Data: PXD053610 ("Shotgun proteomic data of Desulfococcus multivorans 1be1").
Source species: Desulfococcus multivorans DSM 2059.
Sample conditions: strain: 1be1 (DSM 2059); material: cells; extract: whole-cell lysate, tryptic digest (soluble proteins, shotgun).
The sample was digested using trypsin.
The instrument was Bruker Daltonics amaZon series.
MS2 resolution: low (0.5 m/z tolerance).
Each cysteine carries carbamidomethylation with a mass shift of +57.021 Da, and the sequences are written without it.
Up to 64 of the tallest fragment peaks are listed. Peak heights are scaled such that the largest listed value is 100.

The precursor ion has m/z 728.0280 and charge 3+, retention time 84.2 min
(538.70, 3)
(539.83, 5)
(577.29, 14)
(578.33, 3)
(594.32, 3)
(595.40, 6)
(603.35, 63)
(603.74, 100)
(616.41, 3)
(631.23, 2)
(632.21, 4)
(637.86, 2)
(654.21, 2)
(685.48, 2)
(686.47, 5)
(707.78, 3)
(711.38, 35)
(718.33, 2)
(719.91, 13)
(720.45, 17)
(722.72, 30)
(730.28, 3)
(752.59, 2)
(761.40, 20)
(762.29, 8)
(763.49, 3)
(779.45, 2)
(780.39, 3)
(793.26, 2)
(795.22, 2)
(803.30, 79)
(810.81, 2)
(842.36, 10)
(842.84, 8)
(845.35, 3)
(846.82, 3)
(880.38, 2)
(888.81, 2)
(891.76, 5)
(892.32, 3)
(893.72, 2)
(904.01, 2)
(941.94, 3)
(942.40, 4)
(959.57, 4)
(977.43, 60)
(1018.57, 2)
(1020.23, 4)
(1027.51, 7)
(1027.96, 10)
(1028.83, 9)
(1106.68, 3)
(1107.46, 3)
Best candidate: KGDVVFDTDERPMDTSLEK
Probability: 99%
Modified residues: none
Monoisotopic mass: 2181.0260 Da
Matched intensity: 57%
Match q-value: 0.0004
Protein: Acetyl-CoA acetyltransferase (dsmv_0521, S7TGD7)
Organism: Desulfococcus multivorans
Order not fixed by the main ion series: G2-V5, F6-D7, T8-D9, E10-D14, T15-K19
Assignments: 577.29 [y5], 603.74 [y10^2], 711.38 [y12^2], 842.36 [y14^2], 1027.96 [y18^2], 761.40 [b7], 977.43 [b9], 803.30 [b14^2], 578.33 [y5 M+1], 762.29 [b7 M+1]